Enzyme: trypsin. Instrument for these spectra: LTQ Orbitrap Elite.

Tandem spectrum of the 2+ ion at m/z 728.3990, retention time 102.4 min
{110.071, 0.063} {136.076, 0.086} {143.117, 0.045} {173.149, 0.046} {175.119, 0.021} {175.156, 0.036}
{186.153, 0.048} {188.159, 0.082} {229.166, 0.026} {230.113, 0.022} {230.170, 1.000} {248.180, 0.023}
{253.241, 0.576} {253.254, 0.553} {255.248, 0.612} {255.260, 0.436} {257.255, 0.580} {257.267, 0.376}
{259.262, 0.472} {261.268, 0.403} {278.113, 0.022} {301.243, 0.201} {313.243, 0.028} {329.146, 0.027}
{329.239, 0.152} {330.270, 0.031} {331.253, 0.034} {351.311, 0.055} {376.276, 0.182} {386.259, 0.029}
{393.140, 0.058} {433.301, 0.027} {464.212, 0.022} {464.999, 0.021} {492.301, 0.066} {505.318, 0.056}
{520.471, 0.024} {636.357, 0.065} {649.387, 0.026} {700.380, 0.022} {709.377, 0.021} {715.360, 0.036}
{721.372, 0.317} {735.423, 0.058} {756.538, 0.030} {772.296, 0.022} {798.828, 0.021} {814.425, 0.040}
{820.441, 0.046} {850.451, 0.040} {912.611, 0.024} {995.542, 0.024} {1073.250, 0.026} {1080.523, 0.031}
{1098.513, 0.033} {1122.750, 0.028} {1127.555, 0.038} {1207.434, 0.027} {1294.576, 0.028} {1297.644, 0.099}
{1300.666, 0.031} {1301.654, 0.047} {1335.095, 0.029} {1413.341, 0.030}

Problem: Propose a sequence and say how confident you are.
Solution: [TMT6plex]-VYNDVMEK[TMT6plex]
Assignment confidence: firm
Alternative assignments: none

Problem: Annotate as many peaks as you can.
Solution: 376.276 y1 | 505.318 y2 | 636.357 y3 | 735.423 y4 | 850.451 y5 | 1127.555 y7 | 329.239 b1 | 492.301 b2 | 721.372 b4 | 820.441 b5 | 1080.523 b7 | 301.243 a1 | 136.076 Imm-Y | 230.170 whole tag

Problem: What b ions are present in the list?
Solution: b1, b2, b4, b5 and b7.